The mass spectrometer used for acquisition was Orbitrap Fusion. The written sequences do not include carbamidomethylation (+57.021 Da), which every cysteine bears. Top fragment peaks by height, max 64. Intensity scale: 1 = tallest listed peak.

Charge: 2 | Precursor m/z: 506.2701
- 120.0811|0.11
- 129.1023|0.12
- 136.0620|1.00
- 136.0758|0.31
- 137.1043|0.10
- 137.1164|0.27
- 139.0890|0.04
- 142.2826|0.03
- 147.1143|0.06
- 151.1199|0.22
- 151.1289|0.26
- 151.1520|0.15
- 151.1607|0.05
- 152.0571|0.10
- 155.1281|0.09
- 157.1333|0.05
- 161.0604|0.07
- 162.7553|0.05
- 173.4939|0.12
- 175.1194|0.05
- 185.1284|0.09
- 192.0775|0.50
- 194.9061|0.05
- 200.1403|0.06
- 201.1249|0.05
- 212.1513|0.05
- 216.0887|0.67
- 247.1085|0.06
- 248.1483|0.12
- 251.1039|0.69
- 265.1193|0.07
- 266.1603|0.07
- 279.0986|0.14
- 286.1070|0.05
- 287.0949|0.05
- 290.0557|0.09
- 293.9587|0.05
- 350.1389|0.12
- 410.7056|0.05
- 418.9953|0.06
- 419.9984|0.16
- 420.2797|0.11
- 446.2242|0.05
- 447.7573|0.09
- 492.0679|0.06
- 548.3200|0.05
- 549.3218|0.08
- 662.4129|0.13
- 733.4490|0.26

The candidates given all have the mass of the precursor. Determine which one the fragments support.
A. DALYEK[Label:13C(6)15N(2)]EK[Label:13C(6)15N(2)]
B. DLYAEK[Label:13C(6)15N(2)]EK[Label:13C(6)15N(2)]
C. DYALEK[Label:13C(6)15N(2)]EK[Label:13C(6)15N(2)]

DYALEK[Label:13C(6)15N(2)]EK[Label:13C(6)15N(2)], listed as C. Matched b and y ions by option: 3 for A, 3 for B and 7 for C.

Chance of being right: 0.99
Fragment annotation: 155.1281 y1 +K[Label:13C(6)15N(2)] | 420.2797 y3 +K[Label:13C(6)15N(2)]E | 549.3218 y4 +E | 662.4129 y5 +L | 733.4490 y6 +A | 279.0986 b2 +DY | 350.1389 b3 +A | 137.1164 y1-H2O | 266.1603 y2-H2O | 251.1039 a2 | 136.0758 imm. Y